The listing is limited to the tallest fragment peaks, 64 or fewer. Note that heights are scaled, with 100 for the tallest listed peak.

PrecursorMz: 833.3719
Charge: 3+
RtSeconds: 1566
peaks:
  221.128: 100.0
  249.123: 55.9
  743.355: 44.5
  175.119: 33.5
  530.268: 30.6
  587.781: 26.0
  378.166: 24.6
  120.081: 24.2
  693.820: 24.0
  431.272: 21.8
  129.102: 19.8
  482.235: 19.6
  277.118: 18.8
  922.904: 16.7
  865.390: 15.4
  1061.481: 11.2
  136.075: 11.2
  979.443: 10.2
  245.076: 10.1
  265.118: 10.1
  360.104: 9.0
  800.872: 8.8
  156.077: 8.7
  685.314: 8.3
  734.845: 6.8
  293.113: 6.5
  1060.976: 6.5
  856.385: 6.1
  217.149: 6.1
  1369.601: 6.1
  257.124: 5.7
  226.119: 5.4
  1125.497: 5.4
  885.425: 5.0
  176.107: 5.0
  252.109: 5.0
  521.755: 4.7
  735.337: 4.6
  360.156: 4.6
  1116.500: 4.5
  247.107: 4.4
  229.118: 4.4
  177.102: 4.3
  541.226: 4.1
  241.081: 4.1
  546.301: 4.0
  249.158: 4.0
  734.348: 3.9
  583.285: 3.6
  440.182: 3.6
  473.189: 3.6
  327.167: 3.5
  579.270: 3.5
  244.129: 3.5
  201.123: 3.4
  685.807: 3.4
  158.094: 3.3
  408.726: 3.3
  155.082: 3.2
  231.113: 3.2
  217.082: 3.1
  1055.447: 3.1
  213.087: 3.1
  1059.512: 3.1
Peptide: TFEYLDEDVPDDNENRDQKR
Confidence in the match: 0.99
Modified residues: none
Formula: C104H156N30O42
Calculated monoisotopic mass: 2497.0993 Da
Precursor mass error: -2.2 ppm
Intensity explained: 83%
Cleavages seen: 14 of 19
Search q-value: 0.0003
Protein match: DnaJ-domain-containing protein (AA0117_g1533, A0A177E0B8)
Residues: 236-255
Precursor neutral mass: 2497.094 Da
Order not shown by the fragments: T1-F2, P10-D11, N13-E14, N15-R16, Q18-K19
Peak annotations:
mz,ion
120.081,imm(F)
136.075,imm(Y)
158.094,y_1-NH3+
175.119,y_1+
201.123,LD-CO internal
213.087,PD internal
217.082,DE-CO internal
221.128,a_2+
229.118,LD internal
231.113,b_2-H2O+
245.076,DE internal
249.123,b_2+
265.118,EY-CO internal
277.118,FE internal
293.113,EY internal
360.104,DED internal
360.156,b_3-H2O+
378.166,b_3+
408.726,y_6++
431.272,y_3+
440.182,FEY internal
473.189,LDED internal
521.755,y_8-NH3++
530.268,y_8++
541.226,b_4+
546.301,y_4+
579.270,y_9-NH3++
587.781,y_9++
685.314,y_11-NH3++
693.820,y_11++
734.348,y_12-H2O++
734.845,y_12-NH3++
743.355,y_12++
800.872,y_13++
856.385,y_14-H2O++
865.390,y_14++
922.904,y_15++
979.443,y_16++
1060.976,y_17++
1061.481,y_17++ isotope
1116.500,y_18-H2O++
1125.497,y_18++
1369.601,y_11-NH3+

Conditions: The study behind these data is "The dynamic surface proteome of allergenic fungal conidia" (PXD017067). The sample: organism: Alternaria alternata; material: resting conidia. Proteolytic enzyme: trypsin. Which instrument? Q Exactive.